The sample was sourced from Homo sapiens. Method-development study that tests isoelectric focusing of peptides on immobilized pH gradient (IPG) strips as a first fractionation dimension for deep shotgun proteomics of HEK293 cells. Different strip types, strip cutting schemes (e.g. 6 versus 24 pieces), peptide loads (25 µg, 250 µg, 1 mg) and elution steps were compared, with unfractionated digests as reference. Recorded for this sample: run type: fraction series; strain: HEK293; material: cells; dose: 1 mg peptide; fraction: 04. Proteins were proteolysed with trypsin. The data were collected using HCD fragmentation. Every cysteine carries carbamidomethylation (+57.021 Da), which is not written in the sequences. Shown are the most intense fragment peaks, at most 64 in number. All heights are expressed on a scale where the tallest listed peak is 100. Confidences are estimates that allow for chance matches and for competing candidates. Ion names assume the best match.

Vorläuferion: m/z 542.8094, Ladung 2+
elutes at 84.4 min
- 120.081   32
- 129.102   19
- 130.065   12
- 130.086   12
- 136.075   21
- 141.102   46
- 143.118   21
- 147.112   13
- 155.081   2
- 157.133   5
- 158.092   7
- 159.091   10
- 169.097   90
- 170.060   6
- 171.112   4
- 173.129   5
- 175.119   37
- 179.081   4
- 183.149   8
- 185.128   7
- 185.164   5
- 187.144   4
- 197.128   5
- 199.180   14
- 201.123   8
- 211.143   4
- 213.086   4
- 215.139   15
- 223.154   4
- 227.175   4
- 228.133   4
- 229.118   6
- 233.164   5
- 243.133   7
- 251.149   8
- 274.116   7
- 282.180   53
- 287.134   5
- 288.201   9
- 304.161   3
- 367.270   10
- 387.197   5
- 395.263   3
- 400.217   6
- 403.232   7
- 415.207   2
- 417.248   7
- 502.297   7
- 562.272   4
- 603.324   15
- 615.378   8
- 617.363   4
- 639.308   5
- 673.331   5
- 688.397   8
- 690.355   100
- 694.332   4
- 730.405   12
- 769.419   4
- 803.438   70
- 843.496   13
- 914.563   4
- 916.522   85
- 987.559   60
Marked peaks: 175.119 y1+ | 304.161 y2+ | 417.248 y3+ | 603.324 y4+ | 690.355 y5+ | 803.438 y6+ | 916.522 y7+ | 987.559 y8+ | 169.097 b2+ | 282.180 b3+ | 395.263 b4+ | 158.092 y1-NH3+ | 287.134 y2-NH3+ | 400.217 y3-NH3+ | 673.331 y5-NH3+ | 141.102 a2+ | 367.270 a4+ | 157.133 internal AL-CO | 173.129 internal IS-CO | 185.128 internal AL | 199.180 internal LI-CO | 201.123 internal IS | 215.139 internal LE-CO | 227.175 internal LI | 243.133 internal LE | 274.116 internal SW | 159.091 imm W
Ranked matches:
  PALISWLER (confidence 99%)
Backbone bonds with an ion: 8 of 8
Protein match: Zinc finger protein 689 (ZNF689, Q96CS4)
Location: 75-83
Species: Homo sapiens
Neutral mass: 1083.604 Da
Residues the ladder does not order: none